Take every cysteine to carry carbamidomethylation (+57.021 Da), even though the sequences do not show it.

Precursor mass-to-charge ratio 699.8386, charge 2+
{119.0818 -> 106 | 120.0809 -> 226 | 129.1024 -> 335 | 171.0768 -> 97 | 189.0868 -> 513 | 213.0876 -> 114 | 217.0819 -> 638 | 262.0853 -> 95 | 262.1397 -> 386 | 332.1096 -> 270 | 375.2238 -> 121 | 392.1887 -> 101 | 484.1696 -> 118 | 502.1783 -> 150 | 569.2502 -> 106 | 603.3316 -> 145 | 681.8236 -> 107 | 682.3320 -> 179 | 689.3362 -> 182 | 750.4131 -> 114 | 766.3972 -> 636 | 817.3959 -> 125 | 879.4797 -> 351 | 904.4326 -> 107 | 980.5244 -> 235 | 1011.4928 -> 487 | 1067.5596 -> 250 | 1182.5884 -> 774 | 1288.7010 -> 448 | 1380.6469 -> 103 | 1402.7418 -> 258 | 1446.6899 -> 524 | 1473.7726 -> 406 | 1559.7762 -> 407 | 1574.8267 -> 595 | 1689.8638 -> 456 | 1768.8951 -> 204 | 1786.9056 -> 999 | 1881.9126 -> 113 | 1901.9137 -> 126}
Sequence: SEDSTIYDLLKD - almost certain
Elemental formula: C60H95N13O25
Error: +4.6 ppm
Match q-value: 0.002
Protein match: Rho guanine nucleotide exchange factor 10 (ARHGEF10, O15013)
Protein positions: 1301-1312
Neutral mass: 1397.663 Da
Stretches of unproven order: S1-E2, D8-L9, K11-D12
Identified fragments:
189.0868,a2
217.0819,b2
262.1397,y2
332.1096,b3
375.2238,y3
502.1783,b5-H2O
603.3316,y5
766.3972,y6
879.4797,y7
980.5244,y8
1067.5596,y9
1182.5884,y10

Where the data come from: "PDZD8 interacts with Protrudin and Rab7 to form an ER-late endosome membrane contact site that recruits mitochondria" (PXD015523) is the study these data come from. Organism of origin: Homo sapiens. The sample: strain: HCT116; material: cells; treatment: DSP crosslinking; extract: immunoprecipitation, on-bead tryptic digest. For digestion, trypsin was used. Note that the instrument was Q Exactive Plus. The peak lists were processed by MaxQuant, which moves fragments of known charge to their 1+ m/z.